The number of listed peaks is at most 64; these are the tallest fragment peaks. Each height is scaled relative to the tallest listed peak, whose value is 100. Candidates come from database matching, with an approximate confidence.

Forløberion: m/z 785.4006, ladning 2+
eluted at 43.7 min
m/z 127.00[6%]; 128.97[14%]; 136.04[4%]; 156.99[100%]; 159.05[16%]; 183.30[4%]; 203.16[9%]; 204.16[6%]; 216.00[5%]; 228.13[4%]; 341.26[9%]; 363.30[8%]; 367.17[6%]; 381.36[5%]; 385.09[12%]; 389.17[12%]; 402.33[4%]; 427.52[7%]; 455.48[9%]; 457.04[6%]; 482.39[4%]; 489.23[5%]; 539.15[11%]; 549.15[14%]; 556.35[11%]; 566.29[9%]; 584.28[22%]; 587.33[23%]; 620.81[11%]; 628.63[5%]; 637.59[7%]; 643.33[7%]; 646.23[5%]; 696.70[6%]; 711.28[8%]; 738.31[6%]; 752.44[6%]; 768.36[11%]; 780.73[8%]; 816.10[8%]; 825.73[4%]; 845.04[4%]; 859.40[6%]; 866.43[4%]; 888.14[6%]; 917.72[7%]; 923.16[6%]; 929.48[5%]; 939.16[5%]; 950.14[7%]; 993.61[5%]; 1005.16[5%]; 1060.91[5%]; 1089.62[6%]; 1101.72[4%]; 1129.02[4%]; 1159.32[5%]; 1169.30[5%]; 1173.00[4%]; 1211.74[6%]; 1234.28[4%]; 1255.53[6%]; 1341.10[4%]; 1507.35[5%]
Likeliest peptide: RLPGVNMFEQGHGK
Estimated confidence: very likely, 90%
Modified residues: none; Molecular formula: C68H108N22O19S; Calculated monoisotopic mass: 1568.7882 Da; Order not shown by the fragments: R1-P3, G4-M7, F8-G11, H12-K14
Peaks accounted for: y3 (341.26); b3 (367.17); b7 (768.36); b7^2 (385.09); y4-17 (381.36); b11-18 (1211.74); a1 or y1-18 (128.97)

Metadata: Source organism: Mus musculus. Brain subcellular fractionation gave CHAPS-solubilised synaptic membranes; co-IP used anti-CTNND2 or IgG cross-linked to protein G magnetic beads; on-bead trypsin/LysC digestion; C18 StageTip desalting; LC-MS/MS on an Orbitrap Fusion. Experimental condition: strain: Swiss; material: brain synaptic membrane fraction; time: postnatal day 15. The sample was digested using trypsin. Fragmentation by HCD; spectra measured on Orbitrap Fusion. MS2 resolution: low (0.5 m/z tolerance).